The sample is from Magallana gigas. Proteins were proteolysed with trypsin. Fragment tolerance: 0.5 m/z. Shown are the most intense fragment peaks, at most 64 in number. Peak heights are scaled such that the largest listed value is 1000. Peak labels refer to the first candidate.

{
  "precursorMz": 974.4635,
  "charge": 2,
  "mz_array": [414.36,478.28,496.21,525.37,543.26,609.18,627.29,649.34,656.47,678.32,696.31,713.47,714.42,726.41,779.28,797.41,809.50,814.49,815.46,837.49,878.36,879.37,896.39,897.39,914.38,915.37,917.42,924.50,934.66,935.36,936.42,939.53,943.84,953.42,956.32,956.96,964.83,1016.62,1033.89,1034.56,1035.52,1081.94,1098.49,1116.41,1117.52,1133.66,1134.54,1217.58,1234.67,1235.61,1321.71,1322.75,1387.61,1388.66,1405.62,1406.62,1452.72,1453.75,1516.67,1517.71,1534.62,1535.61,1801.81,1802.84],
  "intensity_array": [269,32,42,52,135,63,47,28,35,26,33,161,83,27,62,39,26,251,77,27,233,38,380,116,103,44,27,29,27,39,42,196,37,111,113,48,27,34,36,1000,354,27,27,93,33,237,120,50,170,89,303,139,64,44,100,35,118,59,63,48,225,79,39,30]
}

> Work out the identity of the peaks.
414.36 y4, 478.28 b5-H2O, 496.21 b5, 525.37 y5-H2O, 543.26 y5, 609.18 b6-H2O, 627.29 b6, 656.47 y6, 713.47 y7, 714.42 y7 13C, 814.49 y8, 896.39 b9-H2O, 897.39 b9-H2O 13C, 914.38 b9, 915.37 b9 13C, 953.42 b10-H2O, 1016.62 y10-H2O, 1034.56 y10, 1035.52 y10 13C, 1116.41 b11-H2O, 1117.52 b11-H2O 13C, 1133.66 y11, 1234.67 y12, 1321.71 y13, 1322.75 y13 13C, 1387.61 b14-H2O, 1388.66 b14-H2O 13C, 1405.62 b14, 1406.62 b14 13C, 1452.72 y14, 1453.75 y14 13C, 1516.67 b15-H2O, 1517.71 b15-H2O 13C, 1534.62 b15, 1535.61 b15 13C, 1801.81 b18, 1802.84 b18 13C

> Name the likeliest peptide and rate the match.
  SGMGYMSTVGYTGIEPGIK (confidence 0.99)

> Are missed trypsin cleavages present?
No missed cleavages.

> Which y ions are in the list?
y4, y5, y6, y7, y8, y10, y11, y12, y13 and y14.

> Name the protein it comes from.
Mammalian ependymin-related protein 1 (A0A8W8LRI1), residues 170 to 188; the same sequence is also encoded elsewhere (other genes: 5).